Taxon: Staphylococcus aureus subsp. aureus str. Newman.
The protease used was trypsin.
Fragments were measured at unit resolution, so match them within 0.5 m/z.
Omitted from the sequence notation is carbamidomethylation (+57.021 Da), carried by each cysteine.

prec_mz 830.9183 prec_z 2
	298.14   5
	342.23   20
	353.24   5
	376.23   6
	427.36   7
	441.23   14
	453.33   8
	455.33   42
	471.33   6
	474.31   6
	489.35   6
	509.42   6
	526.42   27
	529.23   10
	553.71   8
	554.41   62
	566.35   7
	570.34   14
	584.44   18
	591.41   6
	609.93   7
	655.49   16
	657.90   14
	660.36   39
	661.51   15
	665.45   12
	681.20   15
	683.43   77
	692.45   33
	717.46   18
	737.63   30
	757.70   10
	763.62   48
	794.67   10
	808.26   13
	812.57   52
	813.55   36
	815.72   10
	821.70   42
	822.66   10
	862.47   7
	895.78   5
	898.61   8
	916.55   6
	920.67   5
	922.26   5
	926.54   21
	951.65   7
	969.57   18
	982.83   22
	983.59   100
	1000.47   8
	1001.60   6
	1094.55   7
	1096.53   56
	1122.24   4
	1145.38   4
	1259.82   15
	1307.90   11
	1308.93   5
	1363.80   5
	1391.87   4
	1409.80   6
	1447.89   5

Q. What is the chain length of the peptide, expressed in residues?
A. The peptide is 15 residues long.

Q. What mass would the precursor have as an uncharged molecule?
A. With 1.00728 as the proton mass, (m/z − 1.00728) × 2 = 1659.822 Da.

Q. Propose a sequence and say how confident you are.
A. VNSTYIGYAPIDDPK(+8.01)
Probability correct: 0.99

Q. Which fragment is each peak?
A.
mz,ion
983.59,y9
1096.53,y10
763.62,y7
821.70,parent-H2O 2+
660.36,b6-H2O
692.45,y6
926.54,y8
717.46,b7-H2O
969.57,b9
1259.82,y11
681.20,y12 2+
661.51,b6-H2O M+1
898.61,b8
951.65,b9-H2O
1409.80,b13
1447.89,y13
1391.87,b13-H2O

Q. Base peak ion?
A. At m/z 983.59 the ion is y9, which denotes the last 9 residues (GYAPIDDPK), charge 1+.

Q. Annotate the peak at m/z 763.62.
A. The ion y7 gives the peak at m/z 763.62; it corresponds to the last 7 residues (APIDDPK), charge 1+.

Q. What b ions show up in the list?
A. b8, b9 and b13.